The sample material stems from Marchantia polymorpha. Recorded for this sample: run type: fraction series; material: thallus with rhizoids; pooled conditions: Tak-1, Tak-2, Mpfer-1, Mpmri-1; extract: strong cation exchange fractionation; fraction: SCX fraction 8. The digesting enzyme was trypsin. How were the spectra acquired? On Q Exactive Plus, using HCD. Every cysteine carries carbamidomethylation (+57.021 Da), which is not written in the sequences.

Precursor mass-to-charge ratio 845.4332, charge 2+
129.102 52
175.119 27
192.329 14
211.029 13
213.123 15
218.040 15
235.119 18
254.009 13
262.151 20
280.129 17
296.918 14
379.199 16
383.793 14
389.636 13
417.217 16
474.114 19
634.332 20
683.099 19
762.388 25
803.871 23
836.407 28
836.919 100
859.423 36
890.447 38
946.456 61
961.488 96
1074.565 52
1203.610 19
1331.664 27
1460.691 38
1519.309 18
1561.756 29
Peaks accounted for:
- 175.119: y1 +R
- 262.151: y2 +S
- 634.332: y5 +MQI
- 762.388: y6 +Q
- 890.447: y7 +Q
- 961.488: y8 +A
- 1074.565: y9 +I
- 1203.610: y10 +E
- 1331.664: y11 +Q
- 1460.691: y12 +E
- 1561.756: y13 +T
- 213.123: b2-17
- 836.919: precursor-17(2+)
Top hit: KTEQEIAQQMQISR
Confidence: 0.99
Modifications: none | Calculated mass: 1688.8516 Da | Bonds covered: 11 of 13 | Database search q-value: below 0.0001 | From protein: Matrin-type domain-containing protein (AXG93_2779s1170, A0A176W3H3) | Precursor neutral mass: 1688.852 Da